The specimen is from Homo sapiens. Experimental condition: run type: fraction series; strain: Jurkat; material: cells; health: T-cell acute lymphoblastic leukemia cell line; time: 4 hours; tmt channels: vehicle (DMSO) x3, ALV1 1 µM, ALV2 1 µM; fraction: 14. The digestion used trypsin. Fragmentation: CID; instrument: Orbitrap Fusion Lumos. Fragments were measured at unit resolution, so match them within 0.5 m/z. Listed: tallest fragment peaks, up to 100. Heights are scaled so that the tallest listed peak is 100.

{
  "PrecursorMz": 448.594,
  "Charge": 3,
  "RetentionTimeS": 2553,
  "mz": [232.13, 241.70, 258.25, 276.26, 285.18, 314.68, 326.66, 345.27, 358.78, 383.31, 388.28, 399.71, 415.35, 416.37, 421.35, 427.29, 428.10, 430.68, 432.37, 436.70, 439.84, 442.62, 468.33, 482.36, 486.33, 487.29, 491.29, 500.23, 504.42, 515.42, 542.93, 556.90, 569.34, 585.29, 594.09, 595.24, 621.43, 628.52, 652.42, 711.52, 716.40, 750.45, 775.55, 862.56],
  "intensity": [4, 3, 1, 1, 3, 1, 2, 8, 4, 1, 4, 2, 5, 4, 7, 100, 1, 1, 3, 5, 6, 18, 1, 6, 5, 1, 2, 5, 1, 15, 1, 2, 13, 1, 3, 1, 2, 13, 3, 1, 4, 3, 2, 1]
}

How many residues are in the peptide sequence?
Residues: 10.

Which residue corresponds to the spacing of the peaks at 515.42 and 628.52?
The gap comes to 113.10. The residue that fits is leucine or isoleucine (L/I), residue mass 113.08.

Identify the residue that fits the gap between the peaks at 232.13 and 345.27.
For a gap of 113.14, the match is leucine or isoleucine (L/I), with residue mass 113.08.

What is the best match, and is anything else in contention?
[+229.1629]-SVVLM[+15.9949]SHLGR [99%]

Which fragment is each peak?
232.13 y2
241.70 y4 2+
285.18 y5 2+
345.27 y3
358.78 y6 2+
415.35 y7 2+
416.37 b2
442.62 p-H2O 3+
482.36 y4
515.42 b3
556.90 b8 2+
569.34 y5
628.52 b4
716.40 y6
775.55 b5
862.56 b6

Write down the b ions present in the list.
b2, b3, b4, b5, b6 and b8.

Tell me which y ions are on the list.
y2, y3, y4, y5, y6 and y7.

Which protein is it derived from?
Phosphoglycerate kinase 1 (PGK1, P00558), residues 57 to 66.